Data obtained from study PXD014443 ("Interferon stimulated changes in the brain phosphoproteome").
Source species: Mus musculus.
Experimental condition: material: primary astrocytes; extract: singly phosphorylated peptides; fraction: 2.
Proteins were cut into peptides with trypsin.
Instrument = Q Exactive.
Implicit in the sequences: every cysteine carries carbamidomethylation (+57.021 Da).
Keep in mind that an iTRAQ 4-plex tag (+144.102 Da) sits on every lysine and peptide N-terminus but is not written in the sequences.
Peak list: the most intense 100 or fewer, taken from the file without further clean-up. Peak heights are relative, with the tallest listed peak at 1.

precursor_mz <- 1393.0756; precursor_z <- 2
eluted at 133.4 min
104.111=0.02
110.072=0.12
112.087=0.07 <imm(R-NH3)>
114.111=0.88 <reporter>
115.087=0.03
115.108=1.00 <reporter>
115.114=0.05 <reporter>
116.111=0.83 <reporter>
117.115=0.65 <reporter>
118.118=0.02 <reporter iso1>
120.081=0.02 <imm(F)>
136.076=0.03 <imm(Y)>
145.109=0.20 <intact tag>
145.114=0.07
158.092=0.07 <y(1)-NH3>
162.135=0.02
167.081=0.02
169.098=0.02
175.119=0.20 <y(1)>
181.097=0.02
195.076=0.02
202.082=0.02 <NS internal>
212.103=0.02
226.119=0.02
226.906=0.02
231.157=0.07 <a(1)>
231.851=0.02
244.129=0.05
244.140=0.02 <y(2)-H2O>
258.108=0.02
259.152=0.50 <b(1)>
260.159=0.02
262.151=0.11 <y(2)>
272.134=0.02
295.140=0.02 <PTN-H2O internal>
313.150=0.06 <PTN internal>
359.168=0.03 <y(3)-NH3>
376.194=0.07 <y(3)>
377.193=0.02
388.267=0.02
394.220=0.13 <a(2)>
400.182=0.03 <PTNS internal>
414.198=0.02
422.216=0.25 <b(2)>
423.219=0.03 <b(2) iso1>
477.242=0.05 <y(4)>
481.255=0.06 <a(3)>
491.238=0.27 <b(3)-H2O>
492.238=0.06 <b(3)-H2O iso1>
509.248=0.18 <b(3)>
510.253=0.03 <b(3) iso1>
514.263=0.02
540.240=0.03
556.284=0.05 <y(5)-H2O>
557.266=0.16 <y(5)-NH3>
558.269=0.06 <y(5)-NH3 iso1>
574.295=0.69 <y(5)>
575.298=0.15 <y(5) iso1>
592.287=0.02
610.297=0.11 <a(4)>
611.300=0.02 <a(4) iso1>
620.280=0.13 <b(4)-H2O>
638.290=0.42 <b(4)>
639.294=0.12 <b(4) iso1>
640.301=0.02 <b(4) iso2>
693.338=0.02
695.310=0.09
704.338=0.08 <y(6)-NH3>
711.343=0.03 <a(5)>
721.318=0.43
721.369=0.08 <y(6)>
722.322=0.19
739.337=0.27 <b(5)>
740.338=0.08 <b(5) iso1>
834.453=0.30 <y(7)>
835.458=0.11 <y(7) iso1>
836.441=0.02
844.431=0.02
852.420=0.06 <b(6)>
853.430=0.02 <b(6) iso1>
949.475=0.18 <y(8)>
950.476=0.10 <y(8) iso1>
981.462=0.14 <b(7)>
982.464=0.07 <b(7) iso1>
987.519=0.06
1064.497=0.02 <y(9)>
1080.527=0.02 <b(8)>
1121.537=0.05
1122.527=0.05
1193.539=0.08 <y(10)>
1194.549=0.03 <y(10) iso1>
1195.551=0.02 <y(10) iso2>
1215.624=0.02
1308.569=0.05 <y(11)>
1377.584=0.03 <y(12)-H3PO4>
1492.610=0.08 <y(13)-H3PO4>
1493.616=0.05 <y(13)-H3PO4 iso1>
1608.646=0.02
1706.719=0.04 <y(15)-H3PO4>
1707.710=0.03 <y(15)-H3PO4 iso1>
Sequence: NYSETIEVDDS(+79.97)DEDDIFPTNSR
P(correct): 99%
Chemical formula: C110[13C]3H170N28[15N]O51P | Precursor error: -1.5 ppm | Taxon: Mus musculus | Measured neutral mass: 2784.137 Da | Residues the ladder does not order: D9-S11